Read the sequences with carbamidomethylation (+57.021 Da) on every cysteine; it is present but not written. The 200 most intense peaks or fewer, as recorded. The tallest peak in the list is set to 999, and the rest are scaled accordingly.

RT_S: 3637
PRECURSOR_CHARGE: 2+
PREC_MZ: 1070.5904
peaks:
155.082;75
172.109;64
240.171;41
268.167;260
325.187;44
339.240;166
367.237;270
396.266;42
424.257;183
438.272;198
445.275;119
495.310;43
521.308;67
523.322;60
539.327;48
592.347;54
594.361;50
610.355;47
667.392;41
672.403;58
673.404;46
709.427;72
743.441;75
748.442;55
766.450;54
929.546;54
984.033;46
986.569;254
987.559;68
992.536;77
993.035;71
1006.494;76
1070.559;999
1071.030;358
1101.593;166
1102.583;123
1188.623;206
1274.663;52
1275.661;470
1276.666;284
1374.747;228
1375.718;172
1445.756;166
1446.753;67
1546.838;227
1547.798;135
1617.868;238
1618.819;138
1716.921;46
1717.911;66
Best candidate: GVPGLVATAVSSN(+0.98)GSVANINAIK - 98%
Elemental formula: C92H158N26O32; Calculated monoisotopic mass: 2139.1535 Da; Error: +5.9 ppm; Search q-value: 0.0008; Order taken from the database: G1-V2, P3-L5, S15-V16, N18-I19, N20-K23
Fragment ions:
| m/z | ion |
|---|---|
| 155.08 | internal PG |
| 268.17 | internal PGL |
| 367.24 | internal VPGL |
| 424.26 | b5 |
| 438.27 | internal PGLVA |
| 445.28 | y4 |
| 523.32 | b6 |
| 594.36 | b7 |
| 672.40 | y6 |
| 673.40 | y6 isotope |
| 743.44 | y7 |
| 748.44 | b9-18 |
| 766.45 | b9 |
| 929.55 | y9 |
| 984.03 | y21-17^2 |
| 986.57 | y10 |
| 992.54 | y21^2 |
| 993.04 | y21^2 isotope |
| 1101.59 | y11 |
| 1188.62 | y12 |
| 1275.66 | y13 |
| 1276.67 | y13 isotope |
| 1374.75 | y14 |
| 1445.76 | y15 |
| 1446.75 | y15 isotope |
| 1546.84 | y16 |
| 1617.87 | y17 |
| 1716.92 | y18 |
| 1717.91 | y18 isotope |

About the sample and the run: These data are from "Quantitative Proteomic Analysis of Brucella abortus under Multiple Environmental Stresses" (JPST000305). The specimen is from Brucella abortus. Cells were washed, sonicated in lysis buffer, then proteins were reduced, alkylated and trypsin-digested in solution. Nano-LC C18, 195 min gradient, Q Exactive HF, data-dependent top-15 HCD, label-free quantification with Proteome Discoverer/SEQUEST. The protease here was trypsin.